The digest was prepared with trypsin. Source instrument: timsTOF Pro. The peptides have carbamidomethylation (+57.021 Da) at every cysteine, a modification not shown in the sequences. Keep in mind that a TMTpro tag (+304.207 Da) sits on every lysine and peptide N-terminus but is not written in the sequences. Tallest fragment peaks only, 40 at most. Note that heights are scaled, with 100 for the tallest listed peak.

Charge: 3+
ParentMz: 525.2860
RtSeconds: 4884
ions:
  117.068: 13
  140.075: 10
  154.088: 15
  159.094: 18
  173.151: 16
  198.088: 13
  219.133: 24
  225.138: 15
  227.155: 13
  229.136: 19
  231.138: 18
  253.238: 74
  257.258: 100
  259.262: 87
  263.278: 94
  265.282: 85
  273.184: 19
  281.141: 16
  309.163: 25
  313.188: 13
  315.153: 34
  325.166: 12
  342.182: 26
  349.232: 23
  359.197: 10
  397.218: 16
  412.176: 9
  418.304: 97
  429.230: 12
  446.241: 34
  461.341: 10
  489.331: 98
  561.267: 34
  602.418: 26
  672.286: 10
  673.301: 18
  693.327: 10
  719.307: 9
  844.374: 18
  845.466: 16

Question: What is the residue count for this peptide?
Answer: Number of residues: 12.

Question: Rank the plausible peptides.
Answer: LAIQGPEDSPSR
Conf.: very strong, 99%

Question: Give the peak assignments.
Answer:
  359.20 y3
  446.24 y4
  561.27 y5
  844.37 y8
  418.30 b1
  489.33 b2
  602.42 b3
  342.18 y3-NH3
  672.29 y6-H2O
  461.34 a2
  313.19 AIQ internal

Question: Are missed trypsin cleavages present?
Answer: No, none.

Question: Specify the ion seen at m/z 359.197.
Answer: m/z 359.197, ion y3, the last 3 residues (PSR), charge 1+.

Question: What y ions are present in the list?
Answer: y3, y4, y5 and y8.

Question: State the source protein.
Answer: Myeloid leukemia factor 2 (Mlf2, A0A8C2LSW3), residues 229 to 240 (other genes whose proteins hold it: 1).